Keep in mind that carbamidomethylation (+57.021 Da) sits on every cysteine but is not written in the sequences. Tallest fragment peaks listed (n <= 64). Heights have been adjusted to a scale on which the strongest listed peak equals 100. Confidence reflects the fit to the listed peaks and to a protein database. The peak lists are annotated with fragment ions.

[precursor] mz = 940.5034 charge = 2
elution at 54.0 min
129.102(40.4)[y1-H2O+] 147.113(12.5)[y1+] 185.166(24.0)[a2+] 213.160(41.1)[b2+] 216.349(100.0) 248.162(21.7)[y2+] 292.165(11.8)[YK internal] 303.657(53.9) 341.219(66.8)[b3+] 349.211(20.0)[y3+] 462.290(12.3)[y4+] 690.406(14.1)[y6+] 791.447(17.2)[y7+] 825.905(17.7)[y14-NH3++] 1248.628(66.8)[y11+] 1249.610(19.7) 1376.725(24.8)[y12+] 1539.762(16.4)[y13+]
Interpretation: VLQYKDQDVTVELTTK
Assignment confidence: firm
Also possible: n/a
PTMs: none
Formula: C83H138N20O29
Monoisotopic mass: 1878.9939 Da
Share of listed intensity explained: 70%
Cleavages seen: 10 of 15
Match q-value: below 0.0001
Protein match: Aspartate-semialdehyde dehydrogenase (asd, P10539)
Protein positions: 44-59
Organism: Streptococcus mutans
Measured neutral mass: 1878.992 Da
Residues the ladder does not order: V1-L2, D6-V9, V11-E12

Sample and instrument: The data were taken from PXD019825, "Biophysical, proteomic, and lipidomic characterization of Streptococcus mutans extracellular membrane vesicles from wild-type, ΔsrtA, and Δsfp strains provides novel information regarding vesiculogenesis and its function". The sample is from Streptococcus mutans serotype C. Sample conditions: material: cytoplasmic membrane; medium: Terleckyj defined medium; genotype: wild type. The digest was prepared with trypsin. Note that the instrument was Q Exactive HF.